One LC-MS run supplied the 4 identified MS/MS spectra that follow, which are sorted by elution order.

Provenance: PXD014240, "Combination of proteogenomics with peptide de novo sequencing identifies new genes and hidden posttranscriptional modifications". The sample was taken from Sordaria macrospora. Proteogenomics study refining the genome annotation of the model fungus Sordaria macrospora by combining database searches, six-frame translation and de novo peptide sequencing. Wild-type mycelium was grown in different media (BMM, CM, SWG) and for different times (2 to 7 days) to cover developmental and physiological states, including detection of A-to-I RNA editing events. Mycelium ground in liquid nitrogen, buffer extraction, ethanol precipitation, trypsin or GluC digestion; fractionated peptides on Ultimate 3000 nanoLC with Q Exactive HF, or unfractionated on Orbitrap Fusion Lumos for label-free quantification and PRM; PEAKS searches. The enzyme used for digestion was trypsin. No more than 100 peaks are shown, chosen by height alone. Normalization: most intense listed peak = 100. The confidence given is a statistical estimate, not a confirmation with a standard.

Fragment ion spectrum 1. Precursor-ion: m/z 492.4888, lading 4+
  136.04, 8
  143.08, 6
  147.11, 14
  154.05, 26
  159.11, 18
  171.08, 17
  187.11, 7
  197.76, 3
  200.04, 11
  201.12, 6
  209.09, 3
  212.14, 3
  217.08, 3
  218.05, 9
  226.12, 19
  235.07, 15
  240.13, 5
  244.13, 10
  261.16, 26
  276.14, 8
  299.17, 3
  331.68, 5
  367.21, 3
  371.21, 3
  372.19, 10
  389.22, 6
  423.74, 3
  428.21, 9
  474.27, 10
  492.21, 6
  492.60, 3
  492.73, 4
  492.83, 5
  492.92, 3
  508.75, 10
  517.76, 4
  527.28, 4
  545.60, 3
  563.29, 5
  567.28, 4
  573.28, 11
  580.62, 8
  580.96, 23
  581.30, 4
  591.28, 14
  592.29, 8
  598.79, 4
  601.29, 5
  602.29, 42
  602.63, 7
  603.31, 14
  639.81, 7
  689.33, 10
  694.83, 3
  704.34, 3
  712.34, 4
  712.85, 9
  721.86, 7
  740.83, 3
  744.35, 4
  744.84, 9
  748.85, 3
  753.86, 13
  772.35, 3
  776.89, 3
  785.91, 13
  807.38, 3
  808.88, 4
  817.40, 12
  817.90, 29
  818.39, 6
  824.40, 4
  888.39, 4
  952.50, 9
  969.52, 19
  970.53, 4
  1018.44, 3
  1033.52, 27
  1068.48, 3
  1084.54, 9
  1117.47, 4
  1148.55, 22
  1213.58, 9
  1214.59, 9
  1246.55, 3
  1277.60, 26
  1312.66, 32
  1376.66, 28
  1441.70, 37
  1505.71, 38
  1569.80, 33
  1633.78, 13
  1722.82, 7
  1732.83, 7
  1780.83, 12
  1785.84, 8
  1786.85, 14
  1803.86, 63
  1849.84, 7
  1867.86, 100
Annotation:
- y1, 147.11
- y2, 261.16
- y3, 389.22
- y8, 1033.52
- y9, 1148.55
- y10, 1277.60
- y11, 1376.66
- y12, 1505.71
- y13, 1633.78
- y13^2, 817.40
- y14, 1780.83
- y15, 1867.86
- b2, 187.11
- b5, 591.28
- y2-17, 244.13
- y3-17, 372.19
- y6-17^2, 371.21
- y8-64, 969.52
- y8-17^2, 508.75
- y9-64, 1084.54
- y10-64, 1213.58
- y11-64, 1312.66
- y12-64, 1441.70
- y12-18^2, 744.35
- y12-17^2, 744.84
- y13-64, 1569.80
- y13-17^2, 808.88
- y15-64, 1803.86
- y15-18, 1849.84
- b5-64, 527.28
- b5-18, 573.28
- a2, 159.11
- a5, 563.29
- int. SM[+15.9949]KE, 492.21
- y8-64 isotope, 970.53
- y10-64 isotope, 1214.59
ID: VSM[+15.9949]KEVEDQM[+15.9949]RNVQNK
Confidence: 0.99
Bond coverage: 11 of 15

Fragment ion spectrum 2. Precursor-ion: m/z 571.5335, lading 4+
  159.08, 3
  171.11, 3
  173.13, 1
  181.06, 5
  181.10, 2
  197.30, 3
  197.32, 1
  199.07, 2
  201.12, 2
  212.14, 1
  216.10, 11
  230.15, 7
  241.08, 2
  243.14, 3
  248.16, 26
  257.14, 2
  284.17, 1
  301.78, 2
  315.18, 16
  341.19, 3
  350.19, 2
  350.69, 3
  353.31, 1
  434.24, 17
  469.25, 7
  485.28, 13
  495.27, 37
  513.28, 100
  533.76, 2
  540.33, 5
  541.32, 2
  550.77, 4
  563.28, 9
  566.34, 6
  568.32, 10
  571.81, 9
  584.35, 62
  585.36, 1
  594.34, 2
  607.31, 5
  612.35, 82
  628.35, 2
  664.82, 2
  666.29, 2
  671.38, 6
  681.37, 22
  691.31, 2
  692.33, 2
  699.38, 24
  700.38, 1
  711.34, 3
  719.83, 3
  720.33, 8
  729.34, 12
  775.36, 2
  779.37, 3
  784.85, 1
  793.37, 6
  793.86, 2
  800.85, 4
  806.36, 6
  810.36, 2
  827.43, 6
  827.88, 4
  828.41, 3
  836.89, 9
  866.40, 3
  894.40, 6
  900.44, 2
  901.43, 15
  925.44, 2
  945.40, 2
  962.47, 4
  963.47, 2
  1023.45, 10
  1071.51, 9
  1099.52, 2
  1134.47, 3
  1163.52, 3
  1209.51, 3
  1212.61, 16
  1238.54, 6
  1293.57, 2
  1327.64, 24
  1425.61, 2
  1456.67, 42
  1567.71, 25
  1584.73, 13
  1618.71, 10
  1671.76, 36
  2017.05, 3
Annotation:
- y2, 248.16
- y3, 434.24
- y4, 563.28
- y5, 692.33
- y6, 806.36
- y7, 962.47
- y8, 1099.52
- y9, 1212.61
- y10, 1327.64
- y11, 1456.67
- y12, 1584.73
- y13, 1671.76
- b2, 159.08
- b3, 315.18
- b5, 513.28
- b5^2, 257.14
- b6, 612.35
- b7, 699.38
- b7^2, 350.19
- b8, 827.43
- b10, 1071.51
- b16^2, 925.44
- y2-18, 230.15
- y11-18^2, 719.83
- y11-17^2, 720.33
- y12-17, 1567.71
- y13-17^2, 827.88
- b5-18, 495.27
- b6-18, 594.34
- b7-18, 681.37
- b7-18^2, 341.19
- a5, 485.28
- a6, 584.35
- a7, 671.38
- int. TV-28, 173.13
- int. TV, 201.12
- int. SQ, 216.10
- a6 isotope, 585.36
- b7 isotope, 700.38
- y7 isotope, 963.47
ID: ASRPTVSQEDLHRNEEWTK
Confidence: 0.99
Bond coverage: 15 of 18

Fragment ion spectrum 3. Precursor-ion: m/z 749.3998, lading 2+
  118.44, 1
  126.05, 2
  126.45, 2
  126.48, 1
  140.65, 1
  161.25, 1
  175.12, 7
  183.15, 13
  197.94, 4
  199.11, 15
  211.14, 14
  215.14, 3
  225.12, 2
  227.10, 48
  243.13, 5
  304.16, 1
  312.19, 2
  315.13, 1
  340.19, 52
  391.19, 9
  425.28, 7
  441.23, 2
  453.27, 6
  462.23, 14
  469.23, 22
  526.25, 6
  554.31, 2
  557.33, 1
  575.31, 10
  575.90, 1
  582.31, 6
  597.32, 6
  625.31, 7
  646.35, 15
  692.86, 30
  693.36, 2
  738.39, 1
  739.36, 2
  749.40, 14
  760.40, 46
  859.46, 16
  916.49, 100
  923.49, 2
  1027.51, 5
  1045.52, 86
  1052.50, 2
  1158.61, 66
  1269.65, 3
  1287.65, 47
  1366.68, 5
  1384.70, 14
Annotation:
- y1, 175.12
- y2, 304.16
- y3, 391.19
- y4, 462.23
- y5, 575.31
- y6, 646.35
- y7, 760.40
- y8, 859.46
- y9, 916.49
- y10, 1045.52
- y11, 1158.61
- y12, 1287.65
- y13, 1384.70
- y13^2, 692.86
- b2, 211.14
- b3, 340.19
- b4, 453.27
- b5, 582.31
- b9, 923.49
- y10-18, 1027.51
- y12-18, 1269.65
- a2, 183.15
- a3, 312.19
- a4, 425.28
- precursor^2, 749.40
- int. PE-28, 199.11
- int. EL-28, 215.14
- int. EL-18, 225.12
- int. PE, 227.10
- int. EL, 243.13
- int. PELE, 469.23
- int. PELEGV, 625.31
- y13^2 isotope, 693.36
ID: IPELEGVNALASER
Confidence: 0.99
Bond coverage: 13 of 13

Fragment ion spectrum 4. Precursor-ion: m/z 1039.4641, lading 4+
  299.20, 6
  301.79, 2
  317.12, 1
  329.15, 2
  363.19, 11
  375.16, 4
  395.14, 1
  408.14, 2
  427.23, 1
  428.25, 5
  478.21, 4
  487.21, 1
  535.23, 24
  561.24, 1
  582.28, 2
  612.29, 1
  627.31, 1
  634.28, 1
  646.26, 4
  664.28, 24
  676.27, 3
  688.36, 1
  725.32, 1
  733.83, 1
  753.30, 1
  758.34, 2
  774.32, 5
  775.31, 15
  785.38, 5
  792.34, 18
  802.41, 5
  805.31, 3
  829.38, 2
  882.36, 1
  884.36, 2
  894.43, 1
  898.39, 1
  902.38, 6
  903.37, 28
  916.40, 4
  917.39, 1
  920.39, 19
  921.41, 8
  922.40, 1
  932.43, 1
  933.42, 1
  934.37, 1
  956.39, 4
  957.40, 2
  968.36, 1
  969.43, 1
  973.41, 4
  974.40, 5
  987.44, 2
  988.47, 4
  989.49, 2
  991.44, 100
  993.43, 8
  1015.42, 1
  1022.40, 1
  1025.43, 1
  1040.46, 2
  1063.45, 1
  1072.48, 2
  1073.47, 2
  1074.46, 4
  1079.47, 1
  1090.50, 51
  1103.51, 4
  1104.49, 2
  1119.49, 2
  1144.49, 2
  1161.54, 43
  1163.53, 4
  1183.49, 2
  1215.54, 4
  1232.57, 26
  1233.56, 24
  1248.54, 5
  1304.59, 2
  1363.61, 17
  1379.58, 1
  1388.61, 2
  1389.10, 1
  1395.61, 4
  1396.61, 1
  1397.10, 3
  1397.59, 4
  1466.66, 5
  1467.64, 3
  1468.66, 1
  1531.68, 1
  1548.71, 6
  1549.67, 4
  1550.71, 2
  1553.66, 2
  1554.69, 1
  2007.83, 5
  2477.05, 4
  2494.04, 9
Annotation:
- y3, 363.19
- y4, 478.21
- y5, 535.23
- y6, 664.28
- y7, 792.34
- y8, 920.39
- y9, 991.44
- y10, 1090.50
- y11, 1161.54
- y13, 1363.61
- y15, 1548.71
- b4, 428.25
- b6, 688.36
- b7, 802.41
- b8, 988.47
- b9, 1103.51
- b10, 1232.57
- b11, 1395.61
- b12, 1466.66
- b12^2, 733.83
- b13, 1553.66
- b16, 2007.83
- b20^2, 1183.49
- b21, 2494.04
- y6-18, 646.26
- y7-18, 774.32
- y7-17, 775.31
- y8-18, 902.38
- y8-17, 903.37
- y9-18, 973.41
- y9-17, 974.40
- y9-18^2, 487.21
- y10-18, 1072.48
- y10-17, 1073.47
- y11-17, 1144.49
- y15-17, 1531.68
- b7-17, 785.38
- b10-17, 1215.54
- b12-17^2, 725.32
- b15-17^2, 922.40
- b18-18^2, 1074.46
- b21-17, 2477.05
- int. AEQ, 329.15
- int. PYN, 375.16
- int. SC[+57.0215]F, 395.14
- int. DEY, 408.14
- int. QLGQ, 427.23
- int. PYNW, 561.24
- int. PYNWD, 676.27
- int. PYNWDE, 805.31
- b10 isotope, 1233.56
- b11 isotope, 1396.61
ID: GLKEPYNWDEYASC[+57.0215]FFGTAEQLGQMAAVAQQEGDTDK
Confidence: 0.99
Bond coverage: 23 of 36